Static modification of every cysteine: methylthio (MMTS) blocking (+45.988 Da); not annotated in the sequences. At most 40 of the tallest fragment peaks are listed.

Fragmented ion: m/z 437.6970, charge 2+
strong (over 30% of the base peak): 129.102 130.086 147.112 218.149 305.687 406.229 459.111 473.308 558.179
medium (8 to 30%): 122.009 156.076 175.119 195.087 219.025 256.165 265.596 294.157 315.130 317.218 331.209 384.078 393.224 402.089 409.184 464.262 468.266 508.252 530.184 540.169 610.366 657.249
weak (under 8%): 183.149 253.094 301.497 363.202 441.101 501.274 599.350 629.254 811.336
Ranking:
#1 CDHGVVAK: 0.99
Modified residues: only the fixed ones | Mass error: -4.9 ppm | Share of listed intensity explained: 79% | Bond coverage: 7 of 7 | Peptide ends: one end was not made by the enzyme
Labelled peaks:
147.112: y1
218.149: y2
317.218: y3
473.308: y5
610.366: y6
305.687: y6++
363.202: y7++
402.089: b3
459.111: b4
558.179: b5
657.249: b6
129.102: y1-H2O
130.086: y1-NH3
384.078: b3-H2O
441.101: b4-H2O
540.169: b5-H2O
122.009: a1
530.184: a5
629.254: a6
195.087: HG internal
253.094: DH internal
256.165: GVV internal
294.157: HGV internal
393.224: HGVV internal
409.184: DHGV internal

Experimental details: Sample source (organism): Marchantia polymorpha. Protease: trypsin. MS/MS on Orbitrap Exploris 480, fragmentation by HCD.